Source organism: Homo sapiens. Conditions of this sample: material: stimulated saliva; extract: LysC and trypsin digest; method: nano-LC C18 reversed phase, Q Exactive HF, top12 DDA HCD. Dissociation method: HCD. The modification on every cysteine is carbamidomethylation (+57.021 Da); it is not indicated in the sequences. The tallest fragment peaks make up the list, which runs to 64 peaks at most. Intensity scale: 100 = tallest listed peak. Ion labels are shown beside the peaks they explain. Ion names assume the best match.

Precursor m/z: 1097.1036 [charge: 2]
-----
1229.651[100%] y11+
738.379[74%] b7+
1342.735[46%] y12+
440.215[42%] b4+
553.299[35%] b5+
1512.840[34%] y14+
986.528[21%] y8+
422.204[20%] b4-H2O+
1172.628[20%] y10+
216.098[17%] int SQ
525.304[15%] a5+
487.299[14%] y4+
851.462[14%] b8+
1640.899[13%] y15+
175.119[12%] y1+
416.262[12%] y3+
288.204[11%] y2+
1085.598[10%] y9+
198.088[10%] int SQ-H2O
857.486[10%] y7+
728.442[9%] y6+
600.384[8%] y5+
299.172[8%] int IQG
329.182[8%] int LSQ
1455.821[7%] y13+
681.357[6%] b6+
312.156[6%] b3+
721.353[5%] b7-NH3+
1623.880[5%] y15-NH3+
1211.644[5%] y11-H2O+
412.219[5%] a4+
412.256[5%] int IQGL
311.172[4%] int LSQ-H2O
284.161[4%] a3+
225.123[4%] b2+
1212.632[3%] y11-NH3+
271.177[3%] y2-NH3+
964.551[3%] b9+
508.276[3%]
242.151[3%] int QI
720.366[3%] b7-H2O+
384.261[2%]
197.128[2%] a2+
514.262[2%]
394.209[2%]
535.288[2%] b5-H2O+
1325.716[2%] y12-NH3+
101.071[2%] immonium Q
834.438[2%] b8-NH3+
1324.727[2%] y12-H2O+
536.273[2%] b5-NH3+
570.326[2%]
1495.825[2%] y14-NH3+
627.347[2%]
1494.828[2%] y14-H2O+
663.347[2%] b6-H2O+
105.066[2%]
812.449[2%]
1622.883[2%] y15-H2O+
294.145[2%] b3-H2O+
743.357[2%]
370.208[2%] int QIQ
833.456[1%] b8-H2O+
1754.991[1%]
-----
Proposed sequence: [Gln->pyro-Glu]-QLSQIQGLIGSVEEQLAQLR
Estimated confidence: very high, 99%
Mods: cyclisation to pyroglutamate on the N-terminus; Elemental formula: C95H161N27O32; Theoretical neutral mass: 2192.1801 Da; Bond coverage: 18 of 19; Stretches of unproven order: Q1-L2